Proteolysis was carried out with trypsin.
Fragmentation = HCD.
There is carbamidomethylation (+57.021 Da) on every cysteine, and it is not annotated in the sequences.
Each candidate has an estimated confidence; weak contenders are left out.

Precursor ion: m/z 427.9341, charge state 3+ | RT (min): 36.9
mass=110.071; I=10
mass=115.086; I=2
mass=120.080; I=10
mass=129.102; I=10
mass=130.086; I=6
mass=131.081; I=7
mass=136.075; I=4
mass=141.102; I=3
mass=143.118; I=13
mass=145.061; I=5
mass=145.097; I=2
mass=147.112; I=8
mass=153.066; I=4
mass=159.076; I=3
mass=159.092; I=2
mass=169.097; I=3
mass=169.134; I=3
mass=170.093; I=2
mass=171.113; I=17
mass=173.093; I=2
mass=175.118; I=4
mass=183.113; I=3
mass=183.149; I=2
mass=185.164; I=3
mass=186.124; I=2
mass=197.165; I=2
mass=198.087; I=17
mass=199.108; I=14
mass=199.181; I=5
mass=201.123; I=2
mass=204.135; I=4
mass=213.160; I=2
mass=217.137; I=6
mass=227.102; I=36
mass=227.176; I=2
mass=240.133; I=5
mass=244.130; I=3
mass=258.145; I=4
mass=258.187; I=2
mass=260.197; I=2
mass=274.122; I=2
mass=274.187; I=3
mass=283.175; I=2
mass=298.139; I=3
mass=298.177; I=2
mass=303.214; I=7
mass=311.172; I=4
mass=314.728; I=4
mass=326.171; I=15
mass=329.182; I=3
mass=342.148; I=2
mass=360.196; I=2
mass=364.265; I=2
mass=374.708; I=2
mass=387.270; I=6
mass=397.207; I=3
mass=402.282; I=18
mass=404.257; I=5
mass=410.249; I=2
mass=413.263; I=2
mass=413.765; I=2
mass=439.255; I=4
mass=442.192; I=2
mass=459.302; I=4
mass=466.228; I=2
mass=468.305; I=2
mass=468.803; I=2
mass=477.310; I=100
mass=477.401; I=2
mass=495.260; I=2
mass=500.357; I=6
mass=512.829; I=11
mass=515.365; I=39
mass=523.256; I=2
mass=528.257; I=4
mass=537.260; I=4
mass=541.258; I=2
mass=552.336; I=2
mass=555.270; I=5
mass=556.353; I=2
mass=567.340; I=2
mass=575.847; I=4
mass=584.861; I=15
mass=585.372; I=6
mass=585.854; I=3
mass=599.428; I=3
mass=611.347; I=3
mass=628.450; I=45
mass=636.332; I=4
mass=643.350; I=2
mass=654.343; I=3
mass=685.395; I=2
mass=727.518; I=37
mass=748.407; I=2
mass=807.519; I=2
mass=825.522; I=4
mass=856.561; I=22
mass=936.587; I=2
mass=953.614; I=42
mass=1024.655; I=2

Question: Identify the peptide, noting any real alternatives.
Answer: LGSAPEVLLVRK
Assignment confidence: 99%

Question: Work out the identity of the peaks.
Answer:
mz,ion
129.10,y1-H2O
130.09,y1-NH3
131.08,int. SA-CO
141.10,int. AP-CO
143.12,a2
145.06,int. GS
147.11,y1
159.08,int. SA
169.10,int. AP
171.11,b2
185.16,int. VL-CO
199.11,int. PE-CO
199.18,int. LL-CO
213.16,int. VL
227.10,int. PE
227.18,int. LL
240.13,b3-H2O
258.15,b3
258.19,y4++
298.14,int. APE
303.21,y2
311.17,b4-H2O
314.73,y5++
326.17,int. PEV
329.18,b4
364.27,y6++
397.21,int. APEV
402.28,y3
439.26,int. PEVL
468.31,y8-H2O++
468.80,y8-NH3++
477.31,y8++
512.83,y9++
515.37,y4
537.26,b6-H2O
552.34,int. PEVLL
575.85,y11-H2O++
584.86,y11++
628.45,y5
636.33,b7-H2O
654.34,b7
727.52,y6
856.56,y7
936.59,y8-NH3
953.61,y8
1024.66,y9